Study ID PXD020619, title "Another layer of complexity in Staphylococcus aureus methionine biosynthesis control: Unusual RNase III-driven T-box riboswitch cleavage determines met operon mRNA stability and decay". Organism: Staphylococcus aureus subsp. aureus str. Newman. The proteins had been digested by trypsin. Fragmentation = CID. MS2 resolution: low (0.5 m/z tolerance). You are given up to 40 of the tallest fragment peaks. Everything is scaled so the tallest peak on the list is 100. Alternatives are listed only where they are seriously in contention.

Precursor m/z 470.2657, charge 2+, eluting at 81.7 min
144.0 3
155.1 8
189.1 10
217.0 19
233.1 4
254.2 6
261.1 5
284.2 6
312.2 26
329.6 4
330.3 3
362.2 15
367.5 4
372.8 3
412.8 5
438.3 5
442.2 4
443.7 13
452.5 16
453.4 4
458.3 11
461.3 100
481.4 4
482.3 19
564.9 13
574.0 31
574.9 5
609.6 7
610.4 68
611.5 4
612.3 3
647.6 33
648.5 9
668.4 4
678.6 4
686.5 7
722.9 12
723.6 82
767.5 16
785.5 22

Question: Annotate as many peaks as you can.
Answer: 155.1 -> y1 | 189.1 -> a2 | 217.0 -> b2 | 254.2 -> y2 | 312.2 -> b3-H2O | 330.3 -> b3 | 362.2 -> y6++ | 412.8 -> y7++ | 458.3 -> b4 | 461.3 -> parent-H2O++ | 482.3 -> y4 | 610.4 -> y5 | 611.5 -> y5 M+1 | 668.4 -> b6-H2O | 686.5 -> b6 | 723.6 -> y6 | 767.5 -> b7-H2O | 785.5 -> b7

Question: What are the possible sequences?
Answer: DTLQDLVK[Label:13C(6)15N(2)] - 99%

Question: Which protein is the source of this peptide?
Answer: Quaternary amine transport ATP-binding protein (opuCA, A0A0H3KAE1), residues 172 to 179.

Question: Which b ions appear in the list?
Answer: b2, b3, b4, b6 and b7.

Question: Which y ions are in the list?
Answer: y1, y2, y4, y5, y6 and y7.